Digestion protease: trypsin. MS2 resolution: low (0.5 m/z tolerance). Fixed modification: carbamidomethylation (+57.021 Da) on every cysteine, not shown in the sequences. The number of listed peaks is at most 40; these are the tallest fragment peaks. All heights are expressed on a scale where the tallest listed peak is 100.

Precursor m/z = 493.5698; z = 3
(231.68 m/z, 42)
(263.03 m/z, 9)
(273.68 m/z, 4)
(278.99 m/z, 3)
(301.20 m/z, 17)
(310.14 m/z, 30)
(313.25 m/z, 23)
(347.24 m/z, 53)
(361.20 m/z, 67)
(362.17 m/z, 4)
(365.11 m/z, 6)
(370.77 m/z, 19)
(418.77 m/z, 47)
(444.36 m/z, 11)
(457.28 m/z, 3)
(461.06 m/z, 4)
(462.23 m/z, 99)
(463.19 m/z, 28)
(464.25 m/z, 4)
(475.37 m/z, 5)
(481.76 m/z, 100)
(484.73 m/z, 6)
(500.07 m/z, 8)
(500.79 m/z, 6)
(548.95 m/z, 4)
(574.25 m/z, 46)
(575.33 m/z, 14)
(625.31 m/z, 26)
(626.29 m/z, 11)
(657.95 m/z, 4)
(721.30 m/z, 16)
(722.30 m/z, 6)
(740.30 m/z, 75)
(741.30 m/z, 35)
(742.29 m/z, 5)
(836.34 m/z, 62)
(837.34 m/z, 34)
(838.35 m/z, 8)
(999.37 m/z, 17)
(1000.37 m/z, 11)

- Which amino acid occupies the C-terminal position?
  Lysine, symbol K.

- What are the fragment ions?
  365.11 -> y3+ +AFK, 462.23 -> y4+ +P, 231.68 -> y4++, 625.31 -> y5+ +Y, 313.25 -> y5++, 740.30 -> y6+ +D, 370.77 -> y6++, 444.36 -> y7++ +F, 347.24 -> y3-H2O+, 461.06 -> b4-H2O+, 574.25 -> b5-H2O+, 721.30 -> b6-H2O+, 361.20 -> b6-H2O++, 999.37 -> b8-H2O+, 548.95 -> b9-H2O++, 657.95 -> b11-H2O++, 463.19 -> y4+ isotope, 575.33 -> b5-H2O+ isotope, 626.29 -> y5+ isotope, 741.30 -> y6+ isotope

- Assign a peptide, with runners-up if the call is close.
  EPDHIFDYPAFK (very high, 99%)

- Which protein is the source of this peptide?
  Uncharacterized protein (CHLRE_09g388200v5, A8IZK3), residues 210 to 221.